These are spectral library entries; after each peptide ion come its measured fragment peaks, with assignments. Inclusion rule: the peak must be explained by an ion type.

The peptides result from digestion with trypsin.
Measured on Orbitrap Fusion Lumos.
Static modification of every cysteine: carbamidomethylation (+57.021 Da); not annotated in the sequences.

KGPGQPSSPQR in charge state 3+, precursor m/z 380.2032
101.070 / 14 [immonium Q]
127.086 / 15 [internal-GP-CO]
155.081 / 16 [internal-GP]
157.097 / 17 [internal-PS-CO]
167.081 / 12 [internal-PS-H2O]
169.095 / 5 [b2-NH3]
175.119 / 44 [y1]
185.092 / 6 [internal-PS]
192.103 / 5 [y3-NH3++]
200.618 / 29 [y3++]
212.102 / 6 [internal-GPG]
226.118 / 18 [b5-NH3++]
235.131 / 6 [y4-H2O++]
283.141 / 21 [internal-PGQ]
283.172 / 6 [b3]
286.152 / 10 [y2-NH3]
303.178 / 20 [y2]
336.175 / 11 [y6++]
340.159 / 15 [internal-GPGQ]
340.198 / 24 [b4]
383.204 / 20 [y3-NH3]
400.229 / 100 [y3]
451.228 / 69 [b5-NH3]
468.255 / 46 [b5]
470.238 / 6 [y4-NH3]
487.262 / 78 [y4]
574.293 / 67 [y5]
653.337 / 25 [y6-H2O]
671.346 / 56 [y6]
P(correct): 0.99

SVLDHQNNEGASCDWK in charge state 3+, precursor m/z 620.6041
102.054 / 6 [immonium E]
110.071 / 16 [immonium H]
129.102 / 16 [y1-H2O]
130.086 / 10 [y1-NH3]
133.043 / 5 [immonium C(cam)]
147.113 / 19 [y1]
159.091 / 6 [immonium W]
159.113 / 100 [a2]
187.108 / 22 [b2]
243.109 / 5 [internal-QN]
253.094 / 6 [internal-DH]
266.124 / 4 [internal-HQ]
276.065 / 5 [internal-CD]
333.191 / 37 [y2]
339.146 / 3 [y5-H2O++]
363.097 / 7 [internal-SCD]
366.177 / 8 [internal-LDH]
381.151 / 3 [internal-DHQ]
448.218 / 10 [y3]
494.234 / 7 [internal-LDHQ]
495.199 / 2 [internal-DHQN]
552.283 / 3 [b5]
608.252 / 18 [y4]
680.339 / 4 [b6]
695.281 / 30 [y5]
714.789 / 6 [y12-NH3++]
723.302 / 10 [y12++]
766.320 / 12 [y6]
780.822 / 3 [y13++]
794.379 / 9 [b7]
805.340 / 5 [y7-H2O]
823.339 / 61 [y7]
828.360 / 3 [y14-H2O++]
891.394 / 10 [b8-NH3]
908.420 / 11 [b8]
934.378 / 3 [y8-H2O]
952.375 / 7 [y8]
1020.440 / 8 [b9-NH3]
1066.438 / 5 [y9]
1163.457 / 3 [y10-NH3]
1180.479 / 4 [y10]
1291.513 / 3 [y11-NH3]
1308.529 / 3 [y11]
1656.663 / 14 [y14-NH3]
1673.707 / 12 [y14]
P(correct): 0.99

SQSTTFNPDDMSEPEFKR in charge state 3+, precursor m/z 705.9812
104.053 / 4 [immonium M]
120.081 / 11 [immonium F]
171.076 / 7 [internal-ST-H2O]
175.119 / 14 [y1]
185.092 / 6 [internal-PD-CO]
188.103 / 4 [a2]
189.087 / 3 [internal-ST]
198.087 / 4 [b2-H2O]
199.071 / 10 [b2-NH3]
203.102 / 2 [internal-TT]
212.103 / 2 [internal-NP]
213.087 / 6 [internal-PD]
216.097 / 49 [b2]
219.079 / 2 [internal-MS]
221.128 / 9 [internal-TF-CO]
227.103 / 3 [internal-EP]
249.123 / 7 [internal-TF]
262.117 / 7 [internal-FN]
272.124 / 19 [internal-STT-H2O]
285.119 / 4 [b3-H2O]
286.100 / 3 [b3-NH3]
290.134 / 2 [internal-STT]
303.130 / 8 [b3]
303.213 / 4 [y2]
328.113 / 25 [internal-PDD]
363.165 / 6 [internal-TFN]
374.170 / 3 [internal-PEF]
386.166 / 5 [b4-H2O]
394.208 / 2 [y6-H2O++]
442.152 / 4 [internal-NPDD]
450.282 / 12 [y3]
459.152 / 3 [internal-PDDM]
464.213 / 2 [internal-TTFN]
546.187 / 2 [internal-PDDMS]
579.327 / 4 [y4]
627.272 / 3 [y10++]
634.282 / 2 [b6-H2O]
659.354 / 4 [y5-NH3]
675.231 / 3 [internal-PDDMSE]
675.802 / 36 [y11++]
676.376 / 12 [y5]
723.820 / 2 [y12-H2O++]
748.322 / 3 [b7-H2O]
787.409 / 3 [y6-H2O]
805.420 / 15 [y6]
874.435 / 3 [y7-H2O]
892.451 / 45 [y7]
1023.490 / 32 [y8]
1138.517 / 36 [y9]
1235.530 / 2 [y10-H2O]
1253.548 / 17 [y10]
1332.590 / 12 [y11-H2O]
1350.596 / 100 [y11]
1447.615 / 7 [y12-NH3]
1464.639 / 35 [y12]
1695.736 / 2 [y14-NH3]
1712.754 / 6 [y14]
1883.802 / 3 [y16-NH3]
1900.827 / 11 [y16]
P(correct): 0.99

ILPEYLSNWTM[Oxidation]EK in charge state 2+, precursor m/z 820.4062
129.102 / 5 [y1-H2O]
130.086 / 3 [y1-NH3]
136.076 / 9 [immonium Y]
147.113 / 6 [y1]
159.091 / 3 [immonium W]
183.148 / 1 [internal-LP-CO]
199.107 / 54 [internal-PE-CO]
199.180 / 41 [a2]
202.082 / 2 [internal-SN]
211.144 / 2 [internal-LP]
227.102 / 100 [internal-PE]
227.175 / 13 [b2]
249.089 / 2 [internal-TM[Oxidation]]
258.145 / 6 [y2-H2O]
265.118 / 2 [internal-EY-CO]
276.154 / 11 [y2]
277.085 / 2 [internal-M[Oxidation]E]
293.113 / 3 [internal-EY]
301.130 / 2 [internal-NW]
340.186 / 5 [internal-LPE]
359.191 / 8 [y3-CH4SO]
378.133 / 2 [internal-TM[Oxidation]E]
388.163 / 2 [internal-SNW]
390.165 / 70 [internal-PEY]
423.190 / 18 [y3]
460.240 / 13 [y4-CH4SO]
489.207 / 2 [internal-SNWT]
503.249 / 17 [internal-LPEY]
506.227 / 3 [y4-H2O]
524.237 / 27 [y4]
588.338 / 2 [a5]
590.279 / 5 [internal-PEYLS]
616.332 / 2 [b5]
646.316 / 13 [y5-CH4SO]
704.327 / 5 [internal-PEYLSN]
710.317 / 18 [y5]
760.365 / 12 [y6-CH4SO]
807.339 / 2 [y6-NH3]
824.360 / 18 [y6]
847.393 / 47 [y7-CH4SO]
893.385 / 2 [y7-H2O]
911.391 / 70 [y7]
960.477 / 29 [y8-CH4SO]
1006.458 / 2 [y8-H2O]
1024.474 / 37 [y8]
1123.540 / 44 [y9-CH4SO]
1169.521 / 4 [y9-H2O]
1187.538 / 51 [y9]
1252.585 / 13 [y10-CH4SO]
1298.569 / 1 [y10-H2O]
1299.556 / 2 [y10-NH3]
1316.580 / 17 [y10]
1349.634 / 41 [y11-CH4SO]
1395.616 / 8 [y11-H2O]
1413.634 / 51 [y11]
P(correct): 0.99

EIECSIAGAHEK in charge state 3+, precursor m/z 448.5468
102.055 / 16 [a1]
110.071 / 7 [immonium H]
129.066 / 26 [internal-AG]
129.102 / 6 [y1-H2O]
130.086 / 3 [y1-NH3]
133.043 / 8 [immonium C(cam)]
147.113 / 5 [y1]
173.128 / 20 [internal-SI-CO]
201.123 / 4 [internal-SI]
209.103 / 2 [internal-AH]
215.139 / 25 [a2]
220.075 / 5 [internal-CS-CO]
225.123 / 11 [b2-H2O]
230.059 / 3 [internal-CS-H2O]
239.114 / 1 [internal-HE-CO]
243.133 / 5 [b2]
248.070 / 6 [internal-CS]
249.098 / 1 [internal-HE-H2O]
258.145 / 6 [y2-H2O]
266.124 / 7 [internal-GAH]
267.107 / 7 [internal-HE]
272.070 / 10 [internal-EC-H2O]
276.155 / 6 [y2]
290.080 / 7 [internal-EC]
337.161 / 10 [internal-AGAH]
343.142 / 5 [internal-CSI-H2O]
354.165 / 9 [b3-H2O]
359.101 / 13 [internal-ECS-H2O]
361.153 / 3 [internal-CSI]
372.175 / 2 [b3]
377.110 / 3 [internal-ECS]
413.216 / 19 [y3]
523.261 / 3 [y5-H2O]
541.271 / 49 [y5]
594.297 / 7 [y6-H2O]
601.228 / 2 [b5-H2O]
612.309 / 100 [y6]
725.393 / 18 [y7]
794.414 / 2 [y8-H2O]
812.425 / 24 [y8]
955.435 / 2 [y9-NH3]
972.454 / 8 [y9]
P(correct): 0.99

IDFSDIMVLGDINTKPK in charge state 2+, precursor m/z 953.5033
120.081 / 52 [immonium F]
129.102 / 27 [y1-H2O]
147.112 / 6 [y1]
201.123 / 17 [a2]
203.120 / 4 [internal-MV-CO]
212.138 / 6 [internal-TK-H2O]
213.160 / 3 [internal-VL]
216.098 / 8 [internal-NT]
217.136 / 5 [internal-IM-CO]
226.154 / 9 [y2-H2O]
228.133 / 5 [internal-IN]
229.118 / 41 [b2]
230.149 / 13 [internal-TK]
231.116 / 6 [internal-MV]
235.107 / 20 [internal-FS]
244.165 / 34 [y2]
245.132 / 6 [internal-IM]
263.102 / 19 [internal-DF]
286.139 / 14 [internal-LGD]
298.138 / 4 [internal-SDI-H2O]
316.149 / 21 [internal-SDI]
329.180 / 5 [internal-INT]
332.123 / 23 [internal-DFS-H2O]
344.195 / 20 [internal-NTK]
350.133 / 46 [internal-DFS]
360.158 / 10 [internal-DIM]
372.259 / 19 [y3]
376.187 / 18 [b3]
385.209 / 8 [internal-VLGD]
435.224 / 14 [a4]
445.205 / 6 [b4-H2O]
459.226 / 6 [internal-DIMV]
463.218 / 20 [b4]
465.160 / 43 [internal-DFSD]
473.308 / 13 [y4]
550.249 / 15 [a5]
560.233 / 22 [b5-H2O]
578.243 / 68 [b5]
587.350 / 20 [y5]
663.337 / 10 [a6]
673.317 / 4 [b6-H2O]
691.328 / 20 [b6]
700.432 / 28 [y6]
815.462 / 7 [y7]
822.366 / 13 [b7]
855.455 / 4 [y8-NH3]
872.483 / 82 [y8]
921.434 / 7 [b8]
968.547 / 6 [y9-NH3]
985.565 / 100 [y9]
1084.630 / 68 [y10]
1197.659 / 9 [y11-H2O]
1215.672 / 81 [y11]
1328.749 / 7 [y12]
1443.782 / 13 [y13]
1530.811 / 8 [y14]
P(correct): 0.99